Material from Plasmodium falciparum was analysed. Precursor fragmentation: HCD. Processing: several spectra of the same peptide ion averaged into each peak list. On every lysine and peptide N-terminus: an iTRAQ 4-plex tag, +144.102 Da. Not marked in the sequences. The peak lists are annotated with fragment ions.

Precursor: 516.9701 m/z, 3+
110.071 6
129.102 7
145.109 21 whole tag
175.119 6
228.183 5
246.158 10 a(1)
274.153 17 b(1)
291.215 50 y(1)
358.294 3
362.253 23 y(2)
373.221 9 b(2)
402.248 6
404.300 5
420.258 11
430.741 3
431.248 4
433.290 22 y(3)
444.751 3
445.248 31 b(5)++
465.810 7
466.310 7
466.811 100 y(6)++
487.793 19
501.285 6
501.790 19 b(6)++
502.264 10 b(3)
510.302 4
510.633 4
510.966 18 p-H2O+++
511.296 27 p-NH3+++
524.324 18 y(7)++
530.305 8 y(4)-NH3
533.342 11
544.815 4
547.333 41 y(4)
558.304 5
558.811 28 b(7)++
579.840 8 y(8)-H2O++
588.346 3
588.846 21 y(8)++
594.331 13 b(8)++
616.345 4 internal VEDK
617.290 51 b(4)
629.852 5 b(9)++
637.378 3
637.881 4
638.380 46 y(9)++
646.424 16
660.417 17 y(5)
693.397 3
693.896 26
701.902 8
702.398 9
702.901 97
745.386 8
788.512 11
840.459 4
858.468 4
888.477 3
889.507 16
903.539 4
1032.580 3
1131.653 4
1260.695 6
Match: EVEDKINAAK
Chance of being right: 0.99
Elemental formula: C59[13C]9H117N16[15N]3O21
Explained intensity: 63%
Cleavages seen: 9 of 9
Protein: Phosphoglycerate kinase (PGK, P27362)
Protein positions: 102-111
Species: Plasmodium falciparum